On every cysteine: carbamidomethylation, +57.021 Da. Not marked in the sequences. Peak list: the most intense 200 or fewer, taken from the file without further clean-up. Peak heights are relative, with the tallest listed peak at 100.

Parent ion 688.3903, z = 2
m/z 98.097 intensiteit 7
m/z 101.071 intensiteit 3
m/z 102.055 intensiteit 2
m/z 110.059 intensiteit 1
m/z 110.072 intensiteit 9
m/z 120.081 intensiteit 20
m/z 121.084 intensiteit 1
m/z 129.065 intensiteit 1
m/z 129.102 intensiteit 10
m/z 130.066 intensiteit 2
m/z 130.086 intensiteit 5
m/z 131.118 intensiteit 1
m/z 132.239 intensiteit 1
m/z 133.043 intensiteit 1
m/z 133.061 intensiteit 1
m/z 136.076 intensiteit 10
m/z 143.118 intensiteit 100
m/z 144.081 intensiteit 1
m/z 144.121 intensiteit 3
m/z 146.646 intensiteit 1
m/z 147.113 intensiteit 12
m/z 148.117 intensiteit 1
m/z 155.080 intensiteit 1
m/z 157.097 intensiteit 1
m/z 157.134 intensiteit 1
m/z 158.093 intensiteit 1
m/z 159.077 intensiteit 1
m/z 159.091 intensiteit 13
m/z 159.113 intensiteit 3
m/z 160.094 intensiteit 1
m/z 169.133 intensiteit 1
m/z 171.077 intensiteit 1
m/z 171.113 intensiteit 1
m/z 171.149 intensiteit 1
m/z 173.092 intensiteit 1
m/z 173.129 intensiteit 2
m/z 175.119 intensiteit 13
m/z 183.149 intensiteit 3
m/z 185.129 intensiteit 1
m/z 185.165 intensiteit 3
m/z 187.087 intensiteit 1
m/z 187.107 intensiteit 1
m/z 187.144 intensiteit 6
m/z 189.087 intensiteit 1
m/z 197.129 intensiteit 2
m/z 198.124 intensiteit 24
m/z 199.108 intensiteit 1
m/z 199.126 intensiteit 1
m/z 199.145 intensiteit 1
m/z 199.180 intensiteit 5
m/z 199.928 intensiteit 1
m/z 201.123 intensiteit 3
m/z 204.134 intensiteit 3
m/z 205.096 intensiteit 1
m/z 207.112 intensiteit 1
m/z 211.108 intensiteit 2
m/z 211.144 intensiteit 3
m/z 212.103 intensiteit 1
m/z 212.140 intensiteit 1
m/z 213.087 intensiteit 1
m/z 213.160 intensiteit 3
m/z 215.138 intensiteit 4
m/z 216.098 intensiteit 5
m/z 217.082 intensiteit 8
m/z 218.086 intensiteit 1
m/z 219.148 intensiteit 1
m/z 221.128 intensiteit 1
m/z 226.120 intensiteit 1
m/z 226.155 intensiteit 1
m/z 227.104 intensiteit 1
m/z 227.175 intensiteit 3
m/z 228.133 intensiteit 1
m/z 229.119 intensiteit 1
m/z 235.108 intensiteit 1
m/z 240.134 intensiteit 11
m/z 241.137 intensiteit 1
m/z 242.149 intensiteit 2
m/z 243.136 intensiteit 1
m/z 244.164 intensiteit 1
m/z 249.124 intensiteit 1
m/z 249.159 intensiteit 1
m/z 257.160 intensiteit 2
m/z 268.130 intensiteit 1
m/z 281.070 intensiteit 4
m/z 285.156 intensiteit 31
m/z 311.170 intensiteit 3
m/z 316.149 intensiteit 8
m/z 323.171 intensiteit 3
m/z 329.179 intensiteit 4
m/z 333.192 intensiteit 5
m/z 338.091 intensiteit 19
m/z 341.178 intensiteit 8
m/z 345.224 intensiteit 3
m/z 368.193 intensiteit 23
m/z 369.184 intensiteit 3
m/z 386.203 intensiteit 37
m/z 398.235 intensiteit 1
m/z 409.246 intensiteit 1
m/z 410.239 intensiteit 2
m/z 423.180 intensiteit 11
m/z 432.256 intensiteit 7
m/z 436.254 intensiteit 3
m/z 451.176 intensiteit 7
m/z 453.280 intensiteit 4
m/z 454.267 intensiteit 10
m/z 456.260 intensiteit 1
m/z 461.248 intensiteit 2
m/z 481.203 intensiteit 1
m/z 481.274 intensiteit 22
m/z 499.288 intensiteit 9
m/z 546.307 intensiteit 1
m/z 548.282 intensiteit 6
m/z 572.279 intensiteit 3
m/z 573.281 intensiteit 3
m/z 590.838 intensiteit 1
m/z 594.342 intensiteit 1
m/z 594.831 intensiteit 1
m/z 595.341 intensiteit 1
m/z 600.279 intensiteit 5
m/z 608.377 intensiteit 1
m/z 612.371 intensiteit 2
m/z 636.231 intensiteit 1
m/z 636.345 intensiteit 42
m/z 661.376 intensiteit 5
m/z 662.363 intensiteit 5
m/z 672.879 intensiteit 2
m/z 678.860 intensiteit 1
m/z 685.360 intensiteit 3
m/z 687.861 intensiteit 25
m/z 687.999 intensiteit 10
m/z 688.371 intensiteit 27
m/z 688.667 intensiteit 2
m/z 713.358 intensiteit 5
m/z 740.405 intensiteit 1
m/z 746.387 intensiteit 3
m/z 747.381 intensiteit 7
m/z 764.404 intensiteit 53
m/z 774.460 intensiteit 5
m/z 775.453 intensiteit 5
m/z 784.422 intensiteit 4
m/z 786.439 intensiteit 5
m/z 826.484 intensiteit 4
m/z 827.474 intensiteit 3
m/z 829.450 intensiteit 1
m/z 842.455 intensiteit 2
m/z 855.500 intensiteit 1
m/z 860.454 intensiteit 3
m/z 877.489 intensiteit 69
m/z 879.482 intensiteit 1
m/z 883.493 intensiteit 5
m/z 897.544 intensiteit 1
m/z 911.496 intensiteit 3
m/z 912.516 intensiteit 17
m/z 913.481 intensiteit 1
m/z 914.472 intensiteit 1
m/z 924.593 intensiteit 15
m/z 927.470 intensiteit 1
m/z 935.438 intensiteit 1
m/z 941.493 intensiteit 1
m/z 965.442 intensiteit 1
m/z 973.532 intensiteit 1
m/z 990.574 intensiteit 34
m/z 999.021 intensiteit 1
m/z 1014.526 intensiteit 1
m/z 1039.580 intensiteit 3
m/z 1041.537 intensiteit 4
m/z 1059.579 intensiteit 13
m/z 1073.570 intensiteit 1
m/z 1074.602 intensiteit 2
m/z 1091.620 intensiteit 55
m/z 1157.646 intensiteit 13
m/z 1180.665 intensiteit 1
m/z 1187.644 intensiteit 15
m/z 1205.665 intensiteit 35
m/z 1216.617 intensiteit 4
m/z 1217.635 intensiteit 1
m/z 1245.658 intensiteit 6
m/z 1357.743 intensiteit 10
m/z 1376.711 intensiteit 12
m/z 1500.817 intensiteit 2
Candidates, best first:
- GLNTIIRM[Oxidation]INSK: 98%
Mods: oxidation on M8
Monoisotopic mass: 1374.7653 Da
Error: +0.5 ppm
Precursor neutral mass: 1374.766 Da
Order taken from the database: G1-L2, R7-S11
Peaks accounted for:
* 129.102 = y1-18
* 130.086 = y1-17
* 143.118 = a2
* 144.121 = a2 13C
* 147.113 = y1
* 148.117 = y1 13C
* 171.113 = b2
* 187.144 = internal-TI-28
* 197.129 = internal-TI-18
* 199.180 = internal-II-28
* 215.138 = internal-TI
* 216.098 = internal-NT
* 227.175 = internal-II
* 228.133 = internal-LN
* 257.160 = a3
* 268.130 = b3-17
* 285.156 = b3
* 311.170 = internal-LNT-18
* 329.179 = internal-LNT
* 368.193 = b4-18
* 386.203 = b4
* 481.274 = b5-18
* 499.288 = b5
* 595.341 = b6-17
* 612.371 = b6
* 747.381 = y6-17
* 764.404 = y6
* 877.489 = y7
* 990.574 = y8
* 1074.602 = y9-17
* 1091.620 = y9
* 1205.665 = y10

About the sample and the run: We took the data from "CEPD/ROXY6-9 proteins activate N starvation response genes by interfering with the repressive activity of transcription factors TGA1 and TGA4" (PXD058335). The sample derives from Arabidopsis thaliana. Digest: trypsin. Instrument used: Q Exactive HF. Fragments with a clear isotope pattern were recalculated as singly charged ions.